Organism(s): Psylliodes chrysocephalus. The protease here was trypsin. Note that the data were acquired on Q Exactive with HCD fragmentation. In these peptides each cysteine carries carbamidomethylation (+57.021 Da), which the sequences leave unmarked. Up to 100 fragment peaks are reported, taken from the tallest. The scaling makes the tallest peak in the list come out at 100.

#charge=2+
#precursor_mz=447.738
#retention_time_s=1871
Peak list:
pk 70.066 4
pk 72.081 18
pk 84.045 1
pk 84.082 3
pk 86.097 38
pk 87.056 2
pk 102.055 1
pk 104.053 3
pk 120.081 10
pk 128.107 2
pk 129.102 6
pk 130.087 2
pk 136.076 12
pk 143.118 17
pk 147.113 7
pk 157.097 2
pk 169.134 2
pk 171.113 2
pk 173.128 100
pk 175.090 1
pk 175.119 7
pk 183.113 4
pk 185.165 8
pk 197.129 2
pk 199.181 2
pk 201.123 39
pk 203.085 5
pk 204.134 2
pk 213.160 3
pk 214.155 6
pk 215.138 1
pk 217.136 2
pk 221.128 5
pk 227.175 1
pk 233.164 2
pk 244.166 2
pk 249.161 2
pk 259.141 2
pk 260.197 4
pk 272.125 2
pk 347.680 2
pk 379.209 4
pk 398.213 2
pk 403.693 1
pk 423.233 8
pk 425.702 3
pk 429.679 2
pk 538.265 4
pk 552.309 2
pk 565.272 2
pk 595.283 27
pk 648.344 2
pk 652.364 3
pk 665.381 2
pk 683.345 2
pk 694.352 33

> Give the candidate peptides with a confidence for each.
SIVGDFTR
Probability correct: 99%

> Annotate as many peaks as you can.
175.119: y1, 423.233: y3, 538.265: y4, 595.283: y5, 694.352: y6, 347.680: y6^2+, 201.123: b2, 259.141: y2-NH3, 183.113: b2-H2O, 173.128: a2, 129.102: VG-CO internal, 157.097: VG internal, 185.165: IV-CO internal, 213.160: IV internal, 272.125: VGD internal, 72.081: Imm-V, 86.097: Imm-L/I, 120.081: Imm-F